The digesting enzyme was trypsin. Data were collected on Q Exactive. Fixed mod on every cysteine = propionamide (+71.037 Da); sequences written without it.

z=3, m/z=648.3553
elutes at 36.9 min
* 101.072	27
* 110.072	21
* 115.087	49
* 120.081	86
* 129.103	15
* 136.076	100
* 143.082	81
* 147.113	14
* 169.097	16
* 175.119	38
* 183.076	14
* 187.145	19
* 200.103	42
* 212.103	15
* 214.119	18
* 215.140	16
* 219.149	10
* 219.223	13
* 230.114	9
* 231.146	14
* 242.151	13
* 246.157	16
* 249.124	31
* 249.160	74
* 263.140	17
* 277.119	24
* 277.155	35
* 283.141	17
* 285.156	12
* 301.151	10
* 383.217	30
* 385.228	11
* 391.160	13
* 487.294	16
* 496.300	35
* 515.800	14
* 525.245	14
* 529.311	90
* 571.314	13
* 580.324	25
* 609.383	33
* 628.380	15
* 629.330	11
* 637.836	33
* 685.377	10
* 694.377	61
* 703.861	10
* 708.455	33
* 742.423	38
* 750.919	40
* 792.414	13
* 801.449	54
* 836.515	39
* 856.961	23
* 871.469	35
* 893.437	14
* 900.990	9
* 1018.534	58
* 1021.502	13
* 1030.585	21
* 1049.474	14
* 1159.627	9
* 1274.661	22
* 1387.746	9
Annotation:
175.119 → y1 +R
246.157 → y2 +A
383.217 → y3 +H
496.300 → y4 +L
609.383 → y5 +I
708.455 → y6 +V
836.515 → y7 +Q
487.294 → y8++ +H
1030.585 → y9 +G
515.800 → y9++
1159.627 → y10 +E
580.324 → y10++
1274.661 → y11 +D
637.836 → y11++
1387.746 → y12 +L
694.377 → y12++
750.919 → y13++ +L
801.449 → y14++ +T
900.990 → y16++ +AQ
143.082 → b2 +AA
214.119 → b3 +A
571.314 → y10-H2O++
685.377 → y12-H2O++
856.961 → y15-NH3++
115.087 → a2
187.145 → internal TL-CO
200.103 → internal AQ
212.103 → internal QT-H2O
215.140 → internal TL
230.114 → internal QT
283.141 → internal AQT-H2O
301.151 → internal AQT
101.072 → Q immonium
110.072 → H immonium
Assignment: AAAQTLLDEGHQVILHAR - 99%
Modifications: none
Elemental formula: C84H139N27O26
Monoisotopic mass: 1942.0385 Da
Precursor error: +2.9 ppm
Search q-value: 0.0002
Probably co-isolated: YLFENVPVGTR [z=2] - b2 277.155, y5 529.311, y6 628.380, y7 742.423, y8 871.469, y9 1018.534